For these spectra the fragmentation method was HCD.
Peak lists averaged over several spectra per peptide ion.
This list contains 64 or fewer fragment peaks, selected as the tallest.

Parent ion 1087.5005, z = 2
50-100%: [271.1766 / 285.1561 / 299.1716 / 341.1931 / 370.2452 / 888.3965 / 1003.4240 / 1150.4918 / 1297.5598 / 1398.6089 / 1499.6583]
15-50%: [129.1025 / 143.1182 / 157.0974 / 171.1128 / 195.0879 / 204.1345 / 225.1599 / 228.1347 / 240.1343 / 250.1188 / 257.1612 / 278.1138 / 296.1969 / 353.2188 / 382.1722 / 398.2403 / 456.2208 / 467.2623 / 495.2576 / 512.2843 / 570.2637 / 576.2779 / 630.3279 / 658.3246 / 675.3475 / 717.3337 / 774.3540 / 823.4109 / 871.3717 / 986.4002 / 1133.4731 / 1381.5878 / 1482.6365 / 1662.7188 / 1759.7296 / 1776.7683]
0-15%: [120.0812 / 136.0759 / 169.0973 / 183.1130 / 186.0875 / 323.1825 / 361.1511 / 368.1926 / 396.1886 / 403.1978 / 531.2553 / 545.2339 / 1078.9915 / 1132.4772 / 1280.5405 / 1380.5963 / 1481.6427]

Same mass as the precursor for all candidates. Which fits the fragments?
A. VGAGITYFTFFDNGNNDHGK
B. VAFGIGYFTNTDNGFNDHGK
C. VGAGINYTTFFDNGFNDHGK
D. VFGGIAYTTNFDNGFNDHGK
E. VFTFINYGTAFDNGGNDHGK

C - VGAGINYTTFFDNGFNDHGK. Compare the matched b and y ions: 9 for A, 9 for B, 20 for C, 9 for D and 5 for E.

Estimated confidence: 99%
Labelled peaks: 120.0812: imm(F) | 129.1025: a2 | 136.0759: imm(Y) | 143.1182: int(GI-CO) | 157.0974: b2 | 171.1128: int(GI) | 186.0875: int(GAG) | 195.0879: int(HG) | 204.1345: y2 | 228.1347: b3 | 250.1188: int(NY-CO) | 257.1612: a4 | 278.1138: int(NY) | 285.1561: b4 | 299.1716: int(GAGI) | 323.1825: y3-H2O | 341.1931: y3 | 370.2452: a5 | 396.1886: int(TFF) | 398.2403: b5 | 456.2208: y4 | 495.2576: b6-NH3 | 512.2843: b6 | 570.2637: y5 | 658.3246: b7-NH3 | 675.3475: b7 | 717.3337: y6 | 774.3540: y7 | 871.3717: y8-NH3 | 888.3965: y8 | 986.4002: y9-NH3 | 1003.4240: y9 | 1078.9915: precursor-NH3 2+ | 1132.4772: y10-H2O | 1133.4731: y10-NH3 | 1150.4918: y10 | 1280.5405: y11-NH3 | 1297.5598: y11 | 1380.5963: y12-H2O | 1381.5878: y12-NH3 | 1398.6089: y12 | 1481.6427: y13-H2O | 1482.6365: y13-NH3 | 1499.6583: y13 | 1662.7188: y14 | 1759.7296: y15-NH3 | 1776.7683: y15